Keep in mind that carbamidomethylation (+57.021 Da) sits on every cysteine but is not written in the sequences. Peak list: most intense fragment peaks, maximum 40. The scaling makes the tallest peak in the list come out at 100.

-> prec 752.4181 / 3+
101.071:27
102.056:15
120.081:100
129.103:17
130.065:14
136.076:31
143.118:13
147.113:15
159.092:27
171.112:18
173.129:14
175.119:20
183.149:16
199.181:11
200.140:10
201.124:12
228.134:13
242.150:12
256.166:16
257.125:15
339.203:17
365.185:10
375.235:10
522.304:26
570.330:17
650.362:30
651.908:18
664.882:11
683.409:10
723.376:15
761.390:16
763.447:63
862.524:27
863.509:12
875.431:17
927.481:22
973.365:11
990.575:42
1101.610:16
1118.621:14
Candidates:
1. LTGANIIDEPLQQVIQFSLR	firm, 99%
PTMs: none
Calculated monoisotopic mass: 2254.2321 Da
Intensity explained: 61%
Observed mass: 2254.232 Da
Order not fixed by the main ion series: L1-I6, D8-E9, P10-Q12, Q13-V14, S18-L19
Fragment annotation: Imm-Q (101.071), Imm-E (102.056), Imm-F (120.081), internal-SL-CO (173.129), y1 (175.119), internal-NI-CO (200.140), internal-SL (201.124), internal-NI (228.134), internal-LQ (242.150), internal-QQ (257.125), internal-PLQ (339.203), y3 (375.235), y4 (522.304), b6 (570.330), y5 (650.362), y11 2+ (664.882), b7 (683.409), y6 (763.447), b9 (927.481), y8 (990.575), y9-NH3 (1101.610)

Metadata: Source organism: Homo sapiens. Conditions of this sample: material: cell line; strain: TOV112DR. The digestion used trypsin. Fragmentation: HCD.